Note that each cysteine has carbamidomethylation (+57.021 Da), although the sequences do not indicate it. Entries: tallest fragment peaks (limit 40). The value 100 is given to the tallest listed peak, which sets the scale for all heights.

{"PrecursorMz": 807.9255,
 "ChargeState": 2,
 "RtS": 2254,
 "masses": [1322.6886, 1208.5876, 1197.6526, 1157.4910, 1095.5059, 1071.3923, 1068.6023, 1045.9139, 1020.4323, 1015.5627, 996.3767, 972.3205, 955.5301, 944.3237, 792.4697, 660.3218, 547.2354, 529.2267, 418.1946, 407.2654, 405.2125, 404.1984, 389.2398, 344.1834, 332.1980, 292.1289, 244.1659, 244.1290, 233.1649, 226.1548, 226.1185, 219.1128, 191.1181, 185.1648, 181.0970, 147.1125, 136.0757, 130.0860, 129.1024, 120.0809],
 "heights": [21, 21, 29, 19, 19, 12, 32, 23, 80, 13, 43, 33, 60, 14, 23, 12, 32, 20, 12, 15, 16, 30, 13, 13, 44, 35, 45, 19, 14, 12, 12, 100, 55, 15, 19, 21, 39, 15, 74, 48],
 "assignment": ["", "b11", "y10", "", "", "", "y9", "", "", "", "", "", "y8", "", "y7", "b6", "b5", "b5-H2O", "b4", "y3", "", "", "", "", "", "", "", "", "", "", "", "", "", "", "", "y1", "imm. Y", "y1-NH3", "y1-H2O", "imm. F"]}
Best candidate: SSDKEIYASVQFLK [90%]
Theoretical neutral mass: 1613.8301 Da
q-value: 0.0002
Protein's organism: Anaerostipes caccae
Measured neutral mass: 1613.836 Da
Residues whose order the peaks leave open: S1-K4, A8-Q11, F12-L13

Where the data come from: Species listed for the study: Anaerostipes caccae and Pseudoramibacter alactolyticus. Conditions of this sample: material: cells; time: mid-exponential phase. enzyme=trypsin. Acquired on Q Exactive with HCD.